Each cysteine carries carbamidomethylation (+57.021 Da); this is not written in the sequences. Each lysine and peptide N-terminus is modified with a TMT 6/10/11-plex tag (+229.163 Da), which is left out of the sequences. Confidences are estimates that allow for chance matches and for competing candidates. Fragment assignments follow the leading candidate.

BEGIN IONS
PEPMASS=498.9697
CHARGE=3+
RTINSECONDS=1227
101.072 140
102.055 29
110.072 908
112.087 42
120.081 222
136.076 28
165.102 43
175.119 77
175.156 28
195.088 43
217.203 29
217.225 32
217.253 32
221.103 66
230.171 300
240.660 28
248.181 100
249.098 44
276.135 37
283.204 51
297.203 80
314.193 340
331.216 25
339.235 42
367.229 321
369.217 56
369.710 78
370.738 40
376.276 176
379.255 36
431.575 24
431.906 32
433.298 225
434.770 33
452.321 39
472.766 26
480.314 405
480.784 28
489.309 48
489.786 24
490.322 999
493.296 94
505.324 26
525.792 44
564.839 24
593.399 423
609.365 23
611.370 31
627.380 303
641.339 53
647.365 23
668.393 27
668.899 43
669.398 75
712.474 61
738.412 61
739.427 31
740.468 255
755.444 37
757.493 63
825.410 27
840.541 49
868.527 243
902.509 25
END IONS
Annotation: 376.276 [y1], 433.298 [y2], 490.322 [y3], 627.380 [y4], 314.193 [y4^2], 755.444 [y5], 902.509 [y6], 564.839 [y8^2], 367.229 [b1], 480.314 [b2], 240.660 [b2^2], 593.399 [b3], 297.203 [b3^2], 740.468 [b4], 370.738 [b4^2], 868.527 [b5], 434.770 [b5^2], 609.365 [y4-H2O], 738.412 [y5-NH3], 369.710 [y5-NH3^2], 339.235 [a1], 452.321 [a2], 712.474 [a4], 493.296 [precursor-NH3^3], 195.088 [int(HG)], 276.135 [int(FQ)], 101.072 [imm Q], 110.072 [imm H], 120.081 [imm F], 230.171 [tag ion]
Shortlist: {"HILFQHGGK": "99%"}
Molecular formula: C64[13C]8H113N17[15N]2O15
Theoretical neutral mass: 1493.8873 Da
Matched intensity: 81%
Cleavages seen: 8 of 8
Taxon: Rattus norvegicus
Neutral mass: 1493.887 Da
Order not shown by the fragments: none

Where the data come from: This sample is of Rattus norvegicus origin. The sample: material: adenohypophysis; multiplexed conditions: negative control and GnRH (gonadorelin) treated. The proteins were cleaved with trypsin. Note that the data were acquired on Q Exactive HF with HCD fragmentation.